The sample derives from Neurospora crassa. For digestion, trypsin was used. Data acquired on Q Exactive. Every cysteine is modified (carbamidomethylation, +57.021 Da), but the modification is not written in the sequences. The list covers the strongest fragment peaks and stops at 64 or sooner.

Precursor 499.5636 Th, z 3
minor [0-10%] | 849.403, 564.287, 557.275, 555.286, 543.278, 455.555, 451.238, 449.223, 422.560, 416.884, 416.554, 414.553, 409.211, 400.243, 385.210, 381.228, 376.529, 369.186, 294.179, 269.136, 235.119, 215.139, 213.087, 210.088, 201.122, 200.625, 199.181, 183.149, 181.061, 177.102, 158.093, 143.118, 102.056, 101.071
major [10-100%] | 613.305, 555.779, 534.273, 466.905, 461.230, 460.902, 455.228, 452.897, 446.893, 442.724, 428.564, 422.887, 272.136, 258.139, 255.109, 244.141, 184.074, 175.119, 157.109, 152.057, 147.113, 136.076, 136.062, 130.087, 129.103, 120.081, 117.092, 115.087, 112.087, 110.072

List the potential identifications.
DRPPFRDDRS(ph)R - high

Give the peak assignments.
112.087 R-NH3 immonium
120.081 F immonium
157.109 y1-H2O
158.093 y1-NH3
175.119 y1
200.625 y3-H3PO4++
244.141 a2
255.109 b2-NH3
258.139 y4-H3PO4++
272.136 b2
369.186 b3
385.210 b6++
400.243 y3-H3PO4
442.724 b7++
466.905 parent-H3PO4+++
564.287 y9-H3PO4++
613.305 b5

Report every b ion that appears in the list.
b2, b3, b5, b6 and b7.

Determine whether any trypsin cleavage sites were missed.
2, namely after R6 and R9.

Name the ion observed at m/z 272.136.
At m/z 272.136: b2, corresponding to the first 2 residues (DR), charge 1+.

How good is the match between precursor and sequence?
Expected m/z 499.5633; deviation +0.6 ppm.